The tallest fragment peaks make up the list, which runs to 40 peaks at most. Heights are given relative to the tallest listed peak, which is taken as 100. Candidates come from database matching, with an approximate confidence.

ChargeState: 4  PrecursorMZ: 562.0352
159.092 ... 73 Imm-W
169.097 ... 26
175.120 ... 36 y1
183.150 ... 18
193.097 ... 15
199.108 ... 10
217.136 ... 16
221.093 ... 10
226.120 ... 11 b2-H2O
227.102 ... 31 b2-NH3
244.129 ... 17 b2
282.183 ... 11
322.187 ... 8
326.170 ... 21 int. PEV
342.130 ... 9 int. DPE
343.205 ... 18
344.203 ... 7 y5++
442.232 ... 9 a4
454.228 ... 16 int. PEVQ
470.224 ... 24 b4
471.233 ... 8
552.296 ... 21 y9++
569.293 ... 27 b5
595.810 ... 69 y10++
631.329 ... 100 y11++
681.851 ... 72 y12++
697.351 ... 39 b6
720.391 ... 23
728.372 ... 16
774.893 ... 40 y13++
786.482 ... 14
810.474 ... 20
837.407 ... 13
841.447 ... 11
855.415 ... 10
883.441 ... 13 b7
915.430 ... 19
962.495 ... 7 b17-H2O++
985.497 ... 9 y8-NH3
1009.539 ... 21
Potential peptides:
* KDPEVQWTASTSVEQVRER (99%)
Mods: none
Monoisotopic mass: 2244.1135 Da
Error: -0.8 ppm
Explained intensity: 69%
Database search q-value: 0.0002
Protein: Inactive histone-lysine N-methyltransferase 2E (Kmt2e, Q3UG20)
Location: 1255-1273
Organism: Mus musculus
Measured neutral mass: 2244.112 Da
Residues the ladder does not order: K1-D2, P3-E4, T11-E14, Q15-E18

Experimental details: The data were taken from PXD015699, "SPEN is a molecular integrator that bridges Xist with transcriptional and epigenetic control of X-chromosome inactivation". The origin of the sample is Mus musculus. Proteolysis: trypsin. Mass spectrometer Q Exactive HF-X, fragmentation HCD.